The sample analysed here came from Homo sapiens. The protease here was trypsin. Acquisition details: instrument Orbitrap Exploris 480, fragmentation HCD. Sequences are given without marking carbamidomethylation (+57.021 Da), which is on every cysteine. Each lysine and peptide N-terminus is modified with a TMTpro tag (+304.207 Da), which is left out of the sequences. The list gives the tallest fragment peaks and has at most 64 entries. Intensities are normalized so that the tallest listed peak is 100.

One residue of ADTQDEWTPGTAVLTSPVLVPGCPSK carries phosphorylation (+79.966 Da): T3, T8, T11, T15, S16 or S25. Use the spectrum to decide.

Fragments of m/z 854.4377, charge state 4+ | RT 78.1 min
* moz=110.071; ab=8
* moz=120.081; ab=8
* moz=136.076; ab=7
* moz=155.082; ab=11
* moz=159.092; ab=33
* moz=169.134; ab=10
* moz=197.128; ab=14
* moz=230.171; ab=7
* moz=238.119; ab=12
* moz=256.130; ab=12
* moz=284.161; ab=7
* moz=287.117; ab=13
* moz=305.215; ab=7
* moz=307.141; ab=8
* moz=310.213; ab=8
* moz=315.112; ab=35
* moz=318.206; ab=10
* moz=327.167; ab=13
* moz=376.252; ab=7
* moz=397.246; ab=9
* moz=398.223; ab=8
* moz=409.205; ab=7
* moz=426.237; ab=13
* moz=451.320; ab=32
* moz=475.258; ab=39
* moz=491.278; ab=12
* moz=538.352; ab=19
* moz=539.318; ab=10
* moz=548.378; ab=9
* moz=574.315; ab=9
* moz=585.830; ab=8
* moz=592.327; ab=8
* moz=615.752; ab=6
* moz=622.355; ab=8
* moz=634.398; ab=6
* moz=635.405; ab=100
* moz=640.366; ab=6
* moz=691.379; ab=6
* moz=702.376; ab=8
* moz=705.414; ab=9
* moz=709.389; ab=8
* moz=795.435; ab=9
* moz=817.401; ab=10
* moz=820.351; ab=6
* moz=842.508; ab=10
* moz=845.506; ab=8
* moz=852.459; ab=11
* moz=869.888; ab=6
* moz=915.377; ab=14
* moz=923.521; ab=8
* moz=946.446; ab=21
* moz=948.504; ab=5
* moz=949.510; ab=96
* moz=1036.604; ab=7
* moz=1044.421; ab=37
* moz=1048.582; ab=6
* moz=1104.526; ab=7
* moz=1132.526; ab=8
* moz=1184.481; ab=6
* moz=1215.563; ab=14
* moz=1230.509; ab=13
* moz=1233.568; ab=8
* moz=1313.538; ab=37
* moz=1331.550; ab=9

The residue carrying it is T3: ADT[Phospho]QDEWTPGTAVLTSPVLVPGCPSK. The evidence from b5 at 915.377, b6 at 1044.421 and b7 at 1230.509 fits T3 and not T8. Judged by b5 at 915.377, b6 at 1044.421 and b7 at 1230.509, the fit is to T3 and not to T11. Looking at b5 at 915.377, b6 at 1044.421 and b7 at 1230.509, the match is with T3, not with T15.

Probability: 0.99
Peak identities:
mz,ion
155.082,internal PG
159.092,imm(W)
169.134,internal PV-CO
197.128,internal PV
238.119,internal TPG-H2O
256.130,internal TPG
284.161,internal SPV
305.215,whole tag
310.213,internal PVL
315.112,internal PGC
318.206,y3^2+
327.167,internal PGTA
376.252,b1
397.246,internal SPVL
398.223,y4^2+
426.237,internal PGTAV
451.320,y1
475.258,y6^2+
491.278,b2
538.352,y2
539.318,internal PGTAVL
574.315,b3-H3PO4
622.355,y9-NH3^2+
635.405,y3
702.376,b4-H3PO4
795.435,y4
817.401,b5-H3PO4
852.459,y5
915.377,b5
946.446,b6-H3PO4
949.510,y6
1044.421,b6
1048.582,y7
1132.526,b7-H3PO4
1230.509,b7
1233.568,b8-H3PO4
1313.538,b8-H2O
1331.550,b8